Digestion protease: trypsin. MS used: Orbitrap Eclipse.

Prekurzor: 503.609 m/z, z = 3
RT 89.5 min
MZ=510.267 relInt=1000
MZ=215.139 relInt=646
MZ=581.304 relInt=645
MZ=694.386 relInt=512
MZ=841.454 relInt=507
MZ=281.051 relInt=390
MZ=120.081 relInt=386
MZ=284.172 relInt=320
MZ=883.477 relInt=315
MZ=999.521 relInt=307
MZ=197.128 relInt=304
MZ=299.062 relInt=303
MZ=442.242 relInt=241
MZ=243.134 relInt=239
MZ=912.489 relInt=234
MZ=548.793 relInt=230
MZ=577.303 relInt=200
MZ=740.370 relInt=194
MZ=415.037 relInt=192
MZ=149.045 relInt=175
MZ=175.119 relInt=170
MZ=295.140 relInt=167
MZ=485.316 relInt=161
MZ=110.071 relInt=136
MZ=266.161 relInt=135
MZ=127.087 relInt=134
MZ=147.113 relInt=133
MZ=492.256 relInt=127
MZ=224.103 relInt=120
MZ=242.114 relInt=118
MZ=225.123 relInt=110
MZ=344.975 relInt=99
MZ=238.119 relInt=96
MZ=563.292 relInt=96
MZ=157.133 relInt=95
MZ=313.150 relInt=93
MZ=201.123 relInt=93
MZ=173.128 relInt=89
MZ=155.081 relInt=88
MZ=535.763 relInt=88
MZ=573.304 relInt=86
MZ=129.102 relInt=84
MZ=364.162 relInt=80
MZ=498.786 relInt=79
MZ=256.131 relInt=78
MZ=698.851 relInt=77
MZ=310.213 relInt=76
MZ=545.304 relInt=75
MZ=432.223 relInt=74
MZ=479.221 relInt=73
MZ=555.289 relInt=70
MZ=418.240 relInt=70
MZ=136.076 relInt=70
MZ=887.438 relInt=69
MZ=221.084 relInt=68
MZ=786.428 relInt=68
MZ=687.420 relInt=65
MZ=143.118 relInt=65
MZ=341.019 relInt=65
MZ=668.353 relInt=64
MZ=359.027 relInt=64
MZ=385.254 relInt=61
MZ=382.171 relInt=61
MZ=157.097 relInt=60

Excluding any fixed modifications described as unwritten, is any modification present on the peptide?
No, there is none to report.

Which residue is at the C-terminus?
Residue: lysine (K).

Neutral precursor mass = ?
Subtract 1.00728 from the m/z and multiply the result by 3: 1507.805 Da.

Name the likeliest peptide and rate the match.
{"ELIGPSAFLAPEHK": "high, 99%"}

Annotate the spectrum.
110.071	Imm-H
120.081	Imm-F
127.087	int(GP-CO)
129.102	y1-H2O
147.113	y1
155.081	int(GP)
215.139	a2
224.103	int(GPS-H2O)
225.123	b2-H2O
238.119	int(PSA-H2O)
242.114	int(GPS)
243.134	b2
256.131	int(PSA)
266.161	y2-H2O
284.172	y2
313.150	int(GPSA)
364.162	int(PEH)
492.256	y4-H2O
510.267	y4
548.793	y10 2+
563.292	y5-H2O
577.303	y11 2+
581.304	y5
668.353	b7
694.386	y6
841.454	y7
912.489	y8
999.521	y9

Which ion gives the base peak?
The peak at m/z 510.267 is the ion y4, which here means the last 4 residues (PEHK), charge 1+.

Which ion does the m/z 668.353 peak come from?
At m/z 668.353 the ion is b7, which denotes the first 7 residues (ELIGPSA), charge 1+.

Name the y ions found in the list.
y1, y2, y4, y5, y6, y7, y8, y9, y10 and y11.

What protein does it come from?
Conserved protein (Rv3463, I6X7D4), residues 170 to 183.